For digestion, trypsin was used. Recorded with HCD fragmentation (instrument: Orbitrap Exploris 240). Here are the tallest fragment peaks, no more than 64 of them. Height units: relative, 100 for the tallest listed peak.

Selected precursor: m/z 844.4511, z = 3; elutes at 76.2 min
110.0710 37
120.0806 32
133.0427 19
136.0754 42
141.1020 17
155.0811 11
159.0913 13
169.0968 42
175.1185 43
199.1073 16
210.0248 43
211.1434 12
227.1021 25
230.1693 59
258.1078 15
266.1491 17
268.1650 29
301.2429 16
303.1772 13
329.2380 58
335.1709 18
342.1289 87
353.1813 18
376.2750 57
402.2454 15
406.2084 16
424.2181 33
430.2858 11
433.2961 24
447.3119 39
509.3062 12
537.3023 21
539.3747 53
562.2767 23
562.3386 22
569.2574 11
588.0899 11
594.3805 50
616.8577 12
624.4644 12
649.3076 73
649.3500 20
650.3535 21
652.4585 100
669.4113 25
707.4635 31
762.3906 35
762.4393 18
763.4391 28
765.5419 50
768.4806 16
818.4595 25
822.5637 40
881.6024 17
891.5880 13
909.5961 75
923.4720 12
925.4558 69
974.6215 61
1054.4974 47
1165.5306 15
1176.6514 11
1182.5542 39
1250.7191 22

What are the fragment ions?
* 133.0427 = imm C(cam)
* 136.0754 = imm Y
* 175.1185 = y1
* 199.1073 = int PE-CO
* 211.1434 = int PL
* 227.1021 = int PE
* 230.1693 = cleaved tag
* 258.1078 = int QE
* 301.2429 = a1
* 303.1772 = y2
* 329.2380 = b1
* 342.1289 = int PED
* 402.2454 = y3
* 539.3747 = b3
* 562.2767 = y4
* 569.2574 = int PEDVQ
* 624.4644 = a4
* 649.3076 = y5
* 652.4585 = b4
* 762.3906 = y6
* 765.5419 = b5
* 822.5637 = b6
* 881.6024 = a7
* 891.5880 = b7-H2O
* 909.5961 = b7
* 925.4558 = y7
* 1054.4974 = y8
* 1165.5306 = y9-NH3
* 1182.5542 = y9
* 1250.7191 = b10

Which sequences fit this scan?
1. [+229.1629]-VPLILGSPEDVQEYLSC[+57.0215]VQR, 99%

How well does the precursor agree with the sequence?
Error +0.4 ppm vs. calculated m/z 844.4507.

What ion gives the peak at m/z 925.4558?
Ion y7 is the peak at m/z 925.4558: the last 7 residues (YLSCVQR), charge 1+.

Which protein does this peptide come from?
Fructose-1,6-bisphosphatase isozyme 2 (Fbp2, P70695), residues 315 to 334.

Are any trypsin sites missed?
No, none.